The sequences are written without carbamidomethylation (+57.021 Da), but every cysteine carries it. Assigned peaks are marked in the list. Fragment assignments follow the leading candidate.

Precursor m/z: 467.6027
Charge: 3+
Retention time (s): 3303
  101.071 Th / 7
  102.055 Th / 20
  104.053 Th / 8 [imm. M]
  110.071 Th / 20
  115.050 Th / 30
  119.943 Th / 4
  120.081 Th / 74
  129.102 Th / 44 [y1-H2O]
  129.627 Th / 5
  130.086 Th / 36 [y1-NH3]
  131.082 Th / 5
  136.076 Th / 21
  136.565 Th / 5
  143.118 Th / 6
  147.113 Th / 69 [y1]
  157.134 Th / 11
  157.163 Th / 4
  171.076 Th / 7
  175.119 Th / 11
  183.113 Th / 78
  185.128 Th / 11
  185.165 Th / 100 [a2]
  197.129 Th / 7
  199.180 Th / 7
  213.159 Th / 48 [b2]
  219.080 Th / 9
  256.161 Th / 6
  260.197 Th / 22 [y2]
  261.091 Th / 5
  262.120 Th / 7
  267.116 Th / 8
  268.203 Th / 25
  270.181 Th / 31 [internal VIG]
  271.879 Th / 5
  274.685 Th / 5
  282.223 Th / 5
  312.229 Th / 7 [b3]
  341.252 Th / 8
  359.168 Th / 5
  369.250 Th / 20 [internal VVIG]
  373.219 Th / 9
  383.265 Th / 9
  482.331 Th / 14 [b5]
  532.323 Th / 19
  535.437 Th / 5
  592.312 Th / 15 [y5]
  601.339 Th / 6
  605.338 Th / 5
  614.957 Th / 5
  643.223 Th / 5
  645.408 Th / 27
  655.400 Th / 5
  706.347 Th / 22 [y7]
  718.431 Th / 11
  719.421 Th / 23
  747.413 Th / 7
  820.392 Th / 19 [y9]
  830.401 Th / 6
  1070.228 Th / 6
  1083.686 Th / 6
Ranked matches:
* IVVIGVGGGGSNMIK | 99%
Modifications: none
Chemical formula: C61H109N17O18S
Explained intensity: 44%
Backbone bonds with an ion: 8 of 14
Protein match: Cell division protein FtsZ (ftsZ, P56097)
Organism: Helicobacter pylori
Neutral mass: 1399.786 Da

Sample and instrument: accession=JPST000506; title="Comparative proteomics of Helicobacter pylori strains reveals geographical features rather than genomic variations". Experimental condition: organism: Helicobacter pylori. The proteins underwent trypsin digestion.